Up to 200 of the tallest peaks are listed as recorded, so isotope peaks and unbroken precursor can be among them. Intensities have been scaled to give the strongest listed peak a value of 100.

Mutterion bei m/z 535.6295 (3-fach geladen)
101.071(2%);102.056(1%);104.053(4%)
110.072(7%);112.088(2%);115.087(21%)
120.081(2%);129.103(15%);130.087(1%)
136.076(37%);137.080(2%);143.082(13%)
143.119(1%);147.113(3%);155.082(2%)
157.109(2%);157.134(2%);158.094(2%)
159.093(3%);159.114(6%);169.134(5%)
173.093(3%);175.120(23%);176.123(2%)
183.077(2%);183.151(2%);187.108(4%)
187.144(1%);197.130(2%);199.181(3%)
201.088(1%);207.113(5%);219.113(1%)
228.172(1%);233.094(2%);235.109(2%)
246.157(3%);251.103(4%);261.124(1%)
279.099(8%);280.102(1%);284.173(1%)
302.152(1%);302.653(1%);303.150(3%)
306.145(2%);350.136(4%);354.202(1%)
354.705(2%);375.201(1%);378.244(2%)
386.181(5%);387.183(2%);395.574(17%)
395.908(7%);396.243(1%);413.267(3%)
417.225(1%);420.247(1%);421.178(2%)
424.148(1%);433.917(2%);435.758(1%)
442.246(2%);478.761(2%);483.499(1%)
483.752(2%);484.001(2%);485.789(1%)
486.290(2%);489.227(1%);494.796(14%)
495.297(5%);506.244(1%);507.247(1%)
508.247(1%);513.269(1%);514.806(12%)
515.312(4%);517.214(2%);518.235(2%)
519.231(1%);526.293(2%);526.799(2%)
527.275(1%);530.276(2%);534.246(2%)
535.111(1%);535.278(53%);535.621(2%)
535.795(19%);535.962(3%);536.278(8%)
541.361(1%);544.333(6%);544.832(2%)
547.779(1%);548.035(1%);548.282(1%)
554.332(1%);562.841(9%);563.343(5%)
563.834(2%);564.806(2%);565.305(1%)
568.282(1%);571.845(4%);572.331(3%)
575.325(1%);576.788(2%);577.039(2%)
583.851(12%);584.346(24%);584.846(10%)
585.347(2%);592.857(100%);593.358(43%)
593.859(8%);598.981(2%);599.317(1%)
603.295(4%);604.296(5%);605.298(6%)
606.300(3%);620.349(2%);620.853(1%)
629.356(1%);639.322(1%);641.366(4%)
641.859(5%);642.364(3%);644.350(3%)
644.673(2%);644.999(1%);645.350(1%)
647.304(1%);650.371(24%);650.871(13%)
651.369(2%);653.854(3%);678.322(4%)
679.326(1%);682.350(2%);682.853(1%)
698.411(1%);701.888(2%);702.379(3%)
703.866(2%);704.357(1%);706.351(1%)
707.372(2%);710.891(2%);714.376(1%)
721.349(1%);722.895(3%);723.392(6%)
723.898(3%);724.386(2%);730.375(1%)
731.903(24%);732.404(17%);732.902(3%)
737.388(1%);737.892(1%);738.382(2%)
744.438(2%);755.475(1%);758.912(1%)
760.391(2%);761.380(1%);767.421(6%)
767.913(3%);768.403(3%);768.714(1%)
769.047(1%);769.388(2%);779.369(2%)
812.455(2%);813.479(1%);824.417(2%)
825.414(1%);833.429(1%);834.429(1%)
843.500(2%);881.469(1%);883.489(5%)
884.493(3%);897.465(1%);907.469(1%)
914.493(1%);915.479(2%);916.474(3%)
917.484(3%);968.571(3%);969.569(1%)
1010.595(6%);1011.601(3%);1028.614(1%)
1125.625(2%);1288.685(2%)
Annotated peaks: [(175.120, "y1 +R"), (541.361, "y4 +PLR"), (413.267, "y7++ +GAR"), (494.796, "y8++ +Y"), (544.333, "y9++ +V"), (592.857, "y10++ +P"), (650.371, "y11++ +D"), (433.917, "y11+++"), (731.903, "y12++ +Y"), (767.421, "y13++ +A"), (143.082, "b2 +AA"), (306.145, "b3 +Y"), (421.178, "b4 +D"), (157.109, "y1-H2O"), (158.094, "y1-NH3"), (584.346, "y10-NH3++"), (641.366, "y11-H2O++"), (641.859, "y11-NH3++"), (722.895, "y12-H2O++"), (723.392, "y12-NH3++"), (758.912, "y13-NH3++"), (707.372, "b13-NH3++"), (115.087, "a2"), (169.134, "internal-PV-CO"), (197.130, "internal-PV"), (207.113, "internal-AY-CO"), (235.109, "internal-AY"), (251.103, "internal-YD-CO"), (279.099, "internal-YD"), (350.136, "internal-AYD"), (644.350, "internal-PVYGAR"), (112.088, "immonium R-NH3"), (136.076, "immonium Y"), (137.080, "immonium Y M+1"), (176.123, "y1 M+1"), (280.102, "internal-YD M+1"), (495.297, "y8++ M+1"), (544.832, "y9++ M+1"), (584.846, "y10-NH3++ M+1"), (585.347, "y10-NH3++ M+2"), (593.358, "y10++ M+1"), (593.859, "y10++ M+2"), (642.364, "y11-NH3++ M+1"), (645.350, "internal-PVYGAR M+1"), (650.871, "y11++ M+1"), (651.369, "y11++ M+2"), (723.898, "y12-NH3++ M+1"), (732.404, "y12++ M+1"), (732.902, "y12++ M+2")]
Likeliest peptide: AAYDPVYGARPLRR
Chance of being right: 0.99
Close rivals: none in contention
Molecular formula: C72H113N23O19 | Theoretical neutral mass: 1603.8583 Da | Precursor mass error: +5.2 ppm | Bonds covered: 9 of 13 | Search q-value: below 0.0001

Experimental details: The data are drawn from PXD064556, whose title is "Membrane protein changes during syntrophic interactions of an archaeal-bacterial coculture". Species listed for the study: Nitratidesulfovibrio vulgaris str. Hildenborough and Methanococcus maripaludis S2. Digestion was done with trypsin. Peptides were fragmented with HCD and the spectra were recorded on Orbitrap Exploris 480.